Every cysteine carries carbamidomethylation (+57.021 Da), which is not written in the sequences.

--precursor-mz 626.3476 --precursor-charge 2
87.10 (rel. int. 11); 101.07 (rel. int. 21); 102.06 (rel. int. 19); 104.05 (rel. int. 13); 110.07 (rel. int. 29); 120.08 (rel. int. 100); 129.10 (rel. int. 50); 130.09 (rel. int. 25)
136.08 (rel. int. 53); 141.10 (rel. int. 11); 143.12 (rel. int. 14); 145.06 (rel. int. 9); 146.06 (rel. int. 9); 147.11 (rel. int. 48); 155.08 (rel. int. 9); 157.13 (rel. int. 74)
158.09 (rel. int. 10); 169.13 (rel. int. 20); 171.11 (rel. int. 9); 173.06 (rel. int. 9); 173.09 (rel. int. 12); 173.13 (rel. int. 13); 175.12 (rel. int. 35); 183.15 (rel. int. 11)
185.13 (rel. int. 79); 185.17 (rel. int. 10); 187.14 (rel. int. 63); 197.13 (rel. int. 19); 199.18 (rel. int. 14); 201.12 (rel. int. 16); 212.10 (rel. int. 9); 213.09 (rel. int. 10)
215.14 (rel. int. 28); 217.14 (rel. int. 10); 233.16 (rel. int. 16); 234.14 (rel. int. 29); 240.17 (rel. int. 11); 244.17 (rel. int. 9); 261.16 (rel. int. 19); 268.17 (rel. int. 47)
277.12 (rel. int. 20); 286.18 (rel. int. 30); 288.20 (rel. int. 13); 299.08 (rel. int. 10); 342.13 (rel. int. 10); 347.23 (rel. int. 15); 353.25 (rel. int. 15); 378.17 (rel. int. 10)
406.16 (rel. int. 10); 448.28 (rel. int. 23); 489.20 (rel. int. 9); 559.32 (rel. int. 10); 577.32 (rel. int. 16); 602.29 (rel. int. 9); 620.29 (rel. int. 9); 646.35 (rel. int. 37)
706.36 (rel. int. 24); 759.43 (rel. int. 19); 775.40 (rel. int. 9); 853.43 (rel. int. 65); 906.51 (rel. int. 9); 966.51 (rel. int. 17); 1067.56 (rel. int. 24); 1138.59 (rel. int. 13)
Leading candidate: IATLFEETLSK
Match probability: 99%
Mods: none
Molecular formula: C57H94N12O19
Calculated monoisotopic mass: 1250.6758 Da
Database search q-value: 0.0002
From protein: protein-histidine N-methyltransferase (set-27, Q9BL48)
Position in protein: 17-27
Species: Caenorhabditis elegans
Observed mass: 1250.681 Da
Order not fixed by the main ion series: none
Peak labels:
87.10 (rel. int. 11) "?"; 101.07 (rel. int. 21) "?"; 102.06 (rel. int. 19) "Imm-E"; 104.05 (rel. int. 13) "?"; 110.07 (rel. int. 29) "?"; 120.08 (rel. int. 100) "Imm-F"; 129.10 (rel. int. 50) "y1-H2O"; 130.09 (rel. int. 25) "y1-NH3"
136.08 (rel. int. 53) "?"; 141.10 (rel. int. 11) "?"; 143.12 (rel. int. 14) "?"; 145.06 (rel. int. 9) "?"; 146.06 (rel. int. 9) "?"; 147.11 (rel. int. 48) "y1"; 155.08 (rel. int. 9) "internal AT-H2O"; 157.13 (rel. int. 74) "a2"
158.09 (rel. int. 10) "?"; 169.13 (rel. int. 20) "?"; 171.11 (rel. int. 9) "?"; 173.06 (rel. int. 9) "?"; 173.09 (rel. int. 12) "internal AT"; 173.13 (rel. int. 13) "internal LS-CO"; 175.12 (rel. int. 35) "?"; 183.15 (rel. int. 11) "?"
185.13 (rel. int. 79) "b2"; 185.17 (rel. int. 10) "?"; 187.14 (rel. int. 63) "internal TL-CO"; 197.13 (rel. int. 19) "internal TL-H2O"; 199.18 (rel. int. 14) "?"; 201.12 (rel. int. 16) "internal LS"; 212.10 (rel. int. 9) "?"; 213.09 (rel. int. 10) "?"
215.14 (rel. int. 28) "internal TL"; 217.14 (rel. int. 10) "?"; 233.16 (rel. int. 16) "internal LF-CO"; 234.14 (rel. int. 29) "y2"; 240.17 (rel. int. 11) "?"; 244.17 (rel. int. 9) "?"; 261.16 (rel. int. 19) "internal LF"; 268.17 (rel. int. 47) "b3-H2O"
277.12 (rel. int. 20) "internal FE"; 286.18 (rel. int. 30) "b3"; 288.20 (rel. int. 13) "?"; 299.08 (rel. int. 10) "?"; 342.13 (rel. int. 10) "?"; 347.23 (rel. int. 15) "y3"; 353.25 (rel. int. 15) "?"; 378.17 (rel. int. 10) "?"
406.16 (rel. int. 10) "internal FEE"; 448.28 (rel. int. 23) "y4"; 489.20 (rel. int. 9) "?"; 559.32 (rel. int. 10) "?"; 577.32 (rel. int. 16) "y5"; 602.29 (rel. int. 9) "?"; 620.29 (rel. int. 9) "?"; 646.35 (rel. int. 37) "?"
706.36 (rel. int. 24) "y6"; 759.43 (rel. int. 19) "?"; 775.40 (rel. int. 9) "?"; 853.43 (rel. int. 65) "y7"; 906.51 (rel. int. 9) "?"; 966.51 (rel. int. 17) "?"; 1067.56 (rel. int. 24) "y9"; 1138.59 (rel. int. 13) "y10"

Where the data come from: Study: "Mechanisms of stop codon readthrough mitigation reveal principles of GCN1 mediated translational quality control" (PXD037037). Species in the dataset: Caenorhabditis elegans and Homo sapiens. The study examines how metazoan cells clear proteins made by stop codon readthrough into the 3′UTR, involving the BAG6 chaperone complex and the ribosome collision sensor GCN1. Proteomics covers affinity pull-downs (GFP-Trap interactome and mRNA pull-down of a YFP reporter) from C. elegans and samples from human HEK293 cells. Proteins were subjected to digestion with trypsin. Setup: Q Exactive HF, HCD.